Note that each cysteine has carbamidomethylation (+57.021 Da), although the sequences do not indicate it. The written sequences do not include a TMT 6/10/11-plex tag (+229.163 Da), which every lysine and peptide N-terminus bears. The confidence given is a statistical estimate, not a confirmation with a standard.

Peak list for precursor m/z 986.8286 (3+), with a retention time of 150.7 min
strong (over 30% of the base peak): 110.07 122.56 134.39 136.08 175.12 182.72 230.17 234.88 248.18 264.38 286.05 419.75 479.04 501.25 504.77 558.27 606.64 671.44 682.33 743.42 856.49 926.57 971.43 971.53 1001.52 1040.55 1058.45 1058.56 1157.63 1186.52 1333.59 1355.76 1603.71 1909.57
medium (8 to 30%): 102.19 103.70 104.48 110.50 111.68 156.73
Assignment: VSPETIDSVVVGNVFQSSSDAAYMAR
Estimated confidence: 0.90
Not ruled out: none
Modified residues: only the fixed ones
Formula: C125[13C]4H205N32[15N]O44S
Monoisotopic mass: 2957.4643 Da
Mass error: -0.1 ppm
Share of listed intensity explained: 53%
Bonds covered: 12 of 25
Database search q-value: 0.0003
Source protein: Acetyl-CoA acyltransferase 2 (ACAA2, A0ABI7Y556)
Position in protein: 46-71
Taxon: Felis catus
Precursor neutral mass: 2957.464 Da
Peak identities: immonium Y 136.08 | y(1) 175.12 | intact tag 230.17 | y(6) 682.33 | b(5) 743.42 | b(6) 856.49 | y(9) 971.43 | b(7) 971.53 | b(8)-H2O 1040.55 | y(10) 1058.45 | b(8) 1058.56 | b(9) 1157.63 | y(11) 1186.52 | y(12) 1333.59 | b(11) 1355.76 | y(15) 1603.71

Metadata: This sample is of Felis catus origin. Conditions of this sample: material: kidney medulla. The protease used was trypsin. Acquired on Orbitrap Fusion Lumos.